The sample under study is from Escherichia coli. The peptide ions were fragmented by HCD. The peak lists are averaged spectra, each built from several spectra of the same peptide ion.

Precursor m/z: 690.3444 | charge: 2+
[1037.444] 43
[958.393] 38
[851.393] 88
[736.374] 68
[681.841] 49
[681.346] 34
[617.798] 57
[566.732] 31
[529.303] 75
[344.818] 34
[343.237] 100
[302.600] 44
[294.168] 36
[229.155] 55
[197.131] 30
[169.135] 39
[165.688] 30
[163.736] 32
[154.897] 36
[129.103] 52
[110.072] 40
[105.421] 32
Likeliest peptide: HRTGFHN[+0.9840]GEPVK - 0.90
Modified residues: deamidation on N7
Share of listed intensity explained: 68%
Cleavages seen: 4 of 11
Protein: Ribosomal protein uS12 methylthiotransferase RimO (rimO, P0AEI4)
Location: 205-216
Organism: Escherichia coli
Peak assignments:
[1037.444] 43 "b9"
[958.393] 38 "?"
[851.393] 88 "b7"
[736.374] 68 "b6"
[681.841] 49 "precursor-NH3(2+)"
[681.346] 34 "precursor-H2O(2+)"
[617.798] 57 "?"
[566.732] 31 "?"
[529.303] 75 "y5"
[344.818] 34 "?"
[343.237] 100 "y3"
[302.600] 44 "?"
[294.168] 36 "b2"
[229.155] 55 "y2-NH3"
[197.131] 30 "PV internal"
[169.135] 39 "PV-CO internal"
[165.688] 30 "?"
[163.736] 32 "?"
[154.897] 36 "?"
[129.103] 52 "y1-H2O"
[110.072] 40 "imm. H"
[105.421] 32 "?"